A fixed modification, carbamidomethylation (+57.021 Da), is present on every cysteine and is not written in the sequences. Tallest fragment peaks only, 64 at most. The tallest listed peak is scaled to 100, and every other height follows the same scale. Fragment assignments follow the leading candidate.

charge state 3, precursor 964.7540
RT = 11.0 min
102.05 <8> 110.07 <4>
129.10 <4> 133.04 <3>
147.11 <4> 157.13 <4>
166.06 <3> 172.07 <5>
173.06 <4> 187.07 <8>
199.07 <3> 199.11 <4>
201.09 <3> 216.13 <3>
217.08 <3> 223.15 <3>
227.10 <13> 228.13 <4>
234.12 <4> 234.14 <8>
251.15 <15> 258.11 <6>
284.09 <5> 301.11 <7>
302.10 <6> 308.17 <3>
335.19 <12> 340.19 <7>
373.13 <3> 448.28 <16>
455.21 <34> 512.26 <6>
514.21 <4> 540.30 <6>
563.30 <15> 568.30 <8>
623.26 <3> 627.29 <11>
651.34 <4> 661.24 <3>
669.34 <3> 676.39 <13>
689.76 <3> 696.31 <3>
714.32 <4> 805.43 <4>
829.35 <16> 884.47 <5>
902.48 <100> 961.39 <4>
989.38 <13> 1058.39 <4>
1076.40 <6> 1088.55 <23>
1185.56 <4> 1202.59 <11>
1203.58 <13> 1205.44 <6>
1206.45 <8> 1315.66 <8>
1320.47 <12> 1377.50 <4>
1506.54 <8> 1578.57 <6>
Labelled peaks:
mz,ion
147.11,y1 +K
234.14,y2 +S
335.19,y3 +T
448.28,y4 +L
563.30,y5 +D
676.39,y6 +L
805.43,y7 +E
902.48,y8 +P
1088.55,y10 +GE
1202.59,y11 +N
1315.66,y12 +L
251.15,b2 +LH
308.17,b3 +G
512.26,b5 +GF
627.29,b6 +D
714.32,b7 +S
829.35,b8 +D
989.38,b9 +C
1076.40,b10 +S
1205.44,b11 +E
1320.47,b12 +D
1377.50,b13 +G
1506.54,b14 +E
129.10,y1-H2O
216.13,y2-H2O
884.47,y8-H2O
1185.56,y11-NH3
696.31,b7-H2O
1058.39,b10-H2O
223.15,a2
961.39,a9
172.07,internal NG
173.06,internal DG
187.07,internal GE
199.07,internal SE-H2O
199.11,internal EP-CO
201.09,internal EA
217.08,internal SE
227.10,internal EP
228.13,internal LN
258.11,internal GEA
284.09,internal EDG-H2O
301.11,internal NGE
302.10,internal EDG
340.19,internal PEL
373.13,internal DGEA
455.21,internal PELD
568.30,internal PELDL
669.34,internal PELDLT
102.05,imm. E
110.07,imm. H
133.04,imm. C(cam)
1206.45,b11 iso1
Likeliest peptide: LHGGFDSDCSEDGEALNGEPELDLTSK (confidence 99%)
PTMs: only the fixed ones; Molecular formula: C119H182N32O50S; Calculated mass: 2891.2403 Da; Precursor mass error: -0.1 ppm; Cleavages seen: 23 of 26

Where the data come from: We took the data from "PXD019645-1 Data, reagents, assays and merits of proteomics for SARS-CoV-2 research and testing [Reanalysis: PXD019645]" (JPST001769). The data also served to build spectral libraries for DIA and PRM assays of SARS-CoV-2 proteins. The protease here was trypsin. The mass spectrometer used for acquisition was Orbitrap Fusion Lumos.